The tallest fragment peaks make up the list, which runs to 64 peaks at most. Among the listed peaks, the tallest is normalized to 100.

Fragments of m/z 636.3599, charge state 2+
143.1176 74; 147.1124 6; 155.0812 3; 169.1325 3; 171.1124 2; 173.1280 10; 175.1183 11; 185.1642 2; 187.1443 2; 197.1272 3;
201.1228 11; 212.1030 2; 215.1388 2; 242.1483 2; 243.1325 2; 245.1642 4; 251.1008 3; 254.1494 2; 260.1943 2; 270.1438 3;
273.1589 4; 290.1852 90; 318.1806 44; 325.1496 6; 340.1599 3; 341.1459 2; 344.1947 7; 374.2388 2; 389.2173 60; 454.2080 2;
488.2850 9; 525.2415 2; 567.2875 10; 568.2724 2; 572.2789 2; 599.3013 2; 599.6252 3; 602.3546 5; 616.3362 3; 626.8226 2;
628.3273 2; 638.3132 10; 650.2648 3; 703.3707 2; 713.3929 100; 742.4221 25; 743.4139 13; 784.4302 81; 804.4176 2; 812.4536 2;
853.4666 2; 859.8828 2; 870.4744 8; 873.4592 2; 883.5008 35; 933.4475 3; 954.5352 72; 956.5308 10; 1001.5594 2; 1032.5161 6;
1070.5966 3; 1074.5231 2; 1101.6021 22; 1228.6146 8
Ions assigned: [(143.1176, "a1"), (147.1124, "y1"), (171.1124, "b1"), (212.1030, "int(PN)"), (242.1483, "int(AVA)"), (260.1943, "y2"), (290.1852, "a2"), (318.1806, "b2"), (340.1599, "int(PNQ)"), (374.2388, "y3"), (389.2173, "b3"), (488.2850, "b4"), (567.2875, "int(PNQNL)"), (616.3362, "y5"), (713.3929, "y6"), (784.4302, "y7"), (883.5008, "y8"), (954.5352, "y9"), (1101.6021, "y10")]
Peptide matches:
1. [+57.0215]-LFAVAPNQNLK - 85%
2. other - 15%
Elemental formula: C58H94N16O16; Precursor error: +1.5 ppm; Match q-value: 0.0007; Species: Homo sapiens; Observed mass: 1270.705 Da; Order not fixed by the main ion series: N7-Q8

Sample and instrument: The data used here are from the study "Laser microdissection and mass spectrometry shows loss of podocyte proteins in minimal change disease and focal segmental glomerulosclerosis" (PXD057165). Derived from Homo sapiens. Conditions of this sample: material: kidney glomeruli (laser-microdissected, FFPE biopsy); clinical group: control (time zero kidney transplant). Digestion was done with trypsin. The measurements were made on Q Exactive.